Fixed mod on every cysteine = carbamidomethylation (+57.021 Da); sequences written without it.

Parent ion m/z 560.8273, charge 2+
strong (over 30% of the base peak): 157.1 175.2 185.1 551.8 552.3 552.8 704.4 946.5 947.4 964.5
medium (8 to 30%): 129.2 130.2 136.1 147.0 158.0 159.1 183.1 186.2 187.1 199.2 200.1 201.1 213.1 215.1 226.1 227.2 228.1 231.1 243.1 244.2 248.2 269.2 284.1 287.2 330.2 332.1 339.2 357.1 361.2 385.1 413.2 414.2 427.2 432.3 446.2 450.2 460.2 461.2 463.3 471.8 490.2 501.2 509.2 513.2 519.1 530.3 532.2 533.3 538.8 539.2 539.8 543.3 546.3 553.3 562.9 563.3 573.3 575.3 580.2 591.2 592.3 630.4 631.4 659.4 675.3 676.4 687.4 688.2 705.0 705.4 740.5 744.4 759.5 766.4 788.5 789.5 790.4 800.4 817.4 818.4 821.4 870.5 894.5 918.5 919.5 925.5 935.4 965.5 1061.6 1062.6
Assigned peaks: 175.2 = y(1) | 530.3 = y(4) | 631.4 = y(5) | 744.4 = y(6) | 964.5 = y(8) | 490.2 = b(4) | 591.2 = b(5) | 704.4 = b(6) | 817.4 = b(7) | 946.5 = b(8) | 157.1 = y(1)-H2O | 573.3 = b(5)-H2O | 687.4 = b(6)-NH3 | 800.4 = b(7)-NH3 | 551.8 = parent-H2O++ | 552.8 = parent-NH3++ | 136.1 = immonium Y | 688.2 = b(6)-NH3 isotope | 965.5 = y(8) isotope
Peptide call: RGYLTLLER, 0.99
Modified residues: none
Monoisotopic mass: 1119.6400 Da
Precursor mass error: +0.0 ppm
Taxon: Trichodesmium erythraeum
Measured neutral mass: 1119.640 Da

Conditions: This one is from Trichodesmium erythraeum IMS101. The sample: strain: IMS101. Digest: trypsin. The measurements were made on Orbitrap Fusion. Low-resolution MS/MS; allow 0.5 m/z on fragment masses.